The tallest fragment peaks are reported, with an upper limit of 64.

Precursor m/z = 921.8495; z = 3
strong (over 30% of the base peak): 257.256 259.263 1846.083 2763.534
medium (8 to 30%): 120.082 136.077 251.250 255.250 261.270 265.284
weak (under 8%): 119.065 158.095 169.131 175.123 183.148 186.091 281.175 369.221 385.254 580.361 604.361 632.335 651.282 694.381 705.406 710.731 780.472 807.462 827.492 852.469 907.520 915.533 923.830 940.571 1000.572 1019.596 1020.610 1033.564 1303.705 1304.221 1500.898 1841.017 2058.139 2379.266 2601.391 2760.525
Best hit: (+304.21)-EGITFYFTPVLVC(+57.02)K(+304.21)DPIR, 90%
Modified residues: a TMTpro tag on the N-terminus, carbamidomethylation on C13 and a TMTpro tag on K14
Elemental formula: C117[13C]14H205N25[15N]4O33S
Calculated monoisotopic mass: 2762.5326 Da
Intensity explained: 35%
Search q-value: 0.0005
Observed mass: 2762.527 Da
Fragment matches:
120.082  immonium F
136.077  immonium Y
158.095  y1-NH3
385.254  y3
604.361  b3
705.406  b4
852.469  b5
1500.898  y10
2379.266  b15
2763.534  prec

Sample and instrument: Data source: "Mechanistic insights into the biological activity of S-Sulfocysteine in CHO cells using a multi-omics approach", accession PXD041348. Sample species: Cricetulus griseus. Experimental condition: run type: fraction series; strain: CHO-K1 GS; material: cells; extract: tryptic peptides, high pH reversed-phase fraction; fraction: fraction 4. Digestion was done with trypsin. Acquisition was done on timsTOF Pro.